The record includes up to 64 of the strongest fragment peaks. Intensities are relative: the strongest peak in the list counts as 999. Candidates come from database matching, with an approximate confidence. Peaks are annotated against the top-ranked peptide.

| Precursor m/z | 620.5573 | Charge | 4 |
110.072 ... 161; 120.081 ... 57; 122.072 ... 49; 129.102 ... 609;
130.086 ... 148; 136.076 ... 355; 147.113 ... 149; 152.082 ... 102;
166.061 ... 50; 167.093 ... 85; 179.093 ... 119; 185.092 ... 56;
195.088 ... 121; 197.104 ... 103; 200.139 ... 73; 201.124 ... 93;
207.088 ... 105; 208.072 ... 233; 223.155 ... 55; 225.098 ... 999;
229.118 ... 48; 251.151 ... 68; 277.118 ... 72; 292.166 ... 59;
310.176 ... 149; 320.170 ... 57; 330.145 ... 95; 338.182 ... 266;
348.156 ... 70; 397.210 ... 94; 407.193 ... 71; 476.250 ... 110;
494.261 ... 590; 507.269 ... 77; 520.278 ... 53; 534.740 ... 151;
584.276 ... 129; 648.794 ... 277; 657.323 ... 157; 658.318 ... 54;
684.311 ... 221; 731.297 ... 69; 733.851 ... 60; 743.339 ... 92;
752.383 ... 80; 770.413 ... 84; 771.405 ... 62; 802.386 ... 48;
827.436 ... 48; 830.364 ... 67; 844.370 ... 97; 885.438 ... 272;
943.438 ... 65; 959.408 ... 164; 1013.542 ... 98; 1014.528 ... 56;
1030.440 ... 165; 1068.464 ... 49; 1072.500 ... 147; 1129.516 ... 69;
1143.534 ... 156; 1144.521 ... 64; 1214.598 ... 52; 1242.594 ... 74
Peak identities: 147.113 y1 | 310.176 y2 | 397.210 y3 | 494.261 y4 | 657.323 y5 | 770.413 y6 | 885.438 y7 | 1013.542 y8 | 507.269 y8++ | 752.383 y19+++ | 225.098 b2 | 338.182 b3 | 1068.464 b9 | 534.740 b9++ | 584.276 b10++ | 648.794 b11++ | 684.311 b12++ | 733.851 b13++ | 129.102 y1-H2O | 130.086 y1-NH3 | 292.166 y2-H2O | 476.250 y4-H2O | 207.088 b2-H2O | 320.170 b3-H2O | 197.104 a2 | 185.092 internal-PS | 201.124 internal-IS | 223.155 internal-HI-CO | 229.118 internal-EV | 251.151 internal-HI | 330.145 internal-YPS-H2O | 348.156 internal-YPS | 520.278 internal-KN(deam)LY | 110.072 immonium H | 136.076 immonium Y
Matches:
  SHISENRDEVEAVKN(deam)LYPSYK (99%)
Chemical formula: C108H167N29O38; Share of listed intensity explained: 70%; Organism: Homo sapiens; Measured neutral mass: 2478.200 Da

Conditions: The sample comes from Homo sapiens. The data were collected using HCD fragmentation.